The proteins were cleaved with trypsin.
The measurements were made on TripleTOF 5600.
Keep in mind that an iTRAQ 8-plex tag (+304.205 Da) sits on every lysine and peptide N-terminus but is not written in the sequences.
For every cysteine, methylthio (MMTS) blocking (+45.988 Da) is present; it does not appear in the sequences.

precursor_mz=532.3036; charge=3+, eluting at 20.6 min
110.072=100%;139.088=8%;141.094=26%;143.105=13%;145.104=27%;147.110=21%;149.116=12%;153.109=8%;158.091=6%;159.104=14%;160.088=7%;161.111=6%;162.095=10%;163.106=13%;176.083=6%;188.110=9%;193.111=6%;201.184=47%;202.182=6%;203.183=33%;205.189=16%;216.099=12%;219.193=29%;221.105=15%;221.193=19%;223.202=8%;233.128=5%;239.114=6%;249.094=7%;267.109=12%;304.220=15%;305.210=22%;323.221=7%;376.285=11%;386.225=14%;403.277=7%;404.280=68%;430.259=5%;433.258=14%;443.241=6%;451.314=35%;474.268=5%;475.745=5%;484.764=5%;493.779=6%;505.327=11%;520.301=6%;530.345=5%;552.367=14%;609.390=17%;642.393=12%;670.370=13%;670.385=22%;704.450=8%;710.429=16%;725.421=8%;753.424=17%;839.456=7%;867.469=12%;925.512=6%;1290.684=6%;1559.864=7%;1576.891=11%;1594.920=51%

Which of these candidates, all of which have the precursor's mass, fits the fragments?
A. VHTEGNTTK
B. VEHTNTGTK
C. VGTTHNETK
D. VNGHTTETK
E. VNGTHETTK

VEHTNTGTK, option B. Matched fragment ions of the b and y series: 5 for A, 9 for B, 3 for C, 3 for D and 3 for E.

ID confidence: 0.99
Peak assignments: 110.072 [imm H] | 404.280 [b1+] | 451.314 [y1+] | 670.385 [b3+] | 609.390 [y3+] | 753.424 [b4-H2O+] | 710.429 [y4+] | 552.367 [y2+] | 386.225 [b4++] | 867.469 [b5-H2O+] | 642.393 [a3+] | 505.327 [a2+] | 376.285 [a1+] | 443.241 [b5++] | 925.512 [y6+] | 484.764 [b6-H2O++]